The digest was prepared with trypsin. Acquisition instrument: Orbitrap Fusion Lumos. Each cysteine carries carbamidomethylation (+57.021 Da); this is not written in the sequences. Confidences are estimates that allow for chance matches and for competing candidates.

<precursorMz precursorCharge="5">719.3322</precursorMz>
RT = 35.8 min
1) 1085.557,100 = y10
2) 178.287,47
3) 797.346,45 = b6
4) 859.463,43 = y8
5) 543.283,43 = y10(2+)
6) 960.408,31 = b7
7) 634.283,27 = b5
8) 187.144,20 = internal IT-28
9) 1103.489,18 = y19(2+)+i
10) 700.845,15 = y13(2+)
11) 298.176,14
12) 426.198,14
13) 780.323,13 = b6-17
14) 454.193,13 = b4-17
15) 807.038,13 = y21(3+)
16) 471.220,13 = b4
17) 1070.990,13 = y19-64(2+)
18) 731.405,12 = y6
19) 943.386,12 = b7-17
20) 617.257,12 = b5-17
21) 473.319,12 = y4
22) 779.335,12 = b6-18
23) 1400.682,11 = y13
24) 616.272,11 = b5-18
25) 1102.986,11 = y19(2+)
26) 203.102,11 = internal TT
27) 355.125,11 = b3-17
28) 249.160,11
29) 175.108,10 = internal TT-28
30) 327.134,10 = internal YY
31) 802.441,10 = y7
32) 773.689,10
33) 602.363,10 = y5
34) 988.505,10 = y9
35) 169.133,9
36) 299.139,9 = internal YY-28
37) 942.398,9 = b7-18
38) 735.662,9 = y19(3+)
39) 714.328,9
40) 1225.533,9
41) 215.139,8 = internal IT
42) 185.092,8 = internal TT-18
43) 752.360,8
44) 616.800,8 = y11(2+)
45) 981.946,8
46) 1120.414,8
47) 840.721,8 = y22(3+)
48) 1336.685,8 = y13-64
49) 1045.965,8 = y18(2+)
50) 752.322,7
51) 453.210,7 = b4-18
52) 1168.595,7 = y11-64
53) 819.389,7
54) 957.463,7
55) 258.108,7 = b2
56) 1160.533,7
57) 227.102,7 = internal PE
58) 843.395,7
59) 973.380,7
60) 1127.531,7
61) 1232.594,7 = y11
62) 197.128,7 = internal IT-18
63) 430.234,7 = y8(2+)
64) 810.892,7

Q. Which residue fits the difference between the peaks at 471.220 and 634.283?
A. Spacing 163.063 -> tyrosine (Y), residue mass 163.063.

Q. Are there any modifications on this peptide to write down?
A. Yes, report oxidation on M17 and oxidation on M20.

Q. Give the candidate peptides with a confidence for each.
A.
1) QENVYYYITTLNENYHM[Oxidation]PAM[Oxidation]PEGAEEGIRK - 99%

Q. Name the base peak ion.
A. It is y10 at m/z 1085.557: the last 10 residues (PEGAEEGIRK), charge 1+.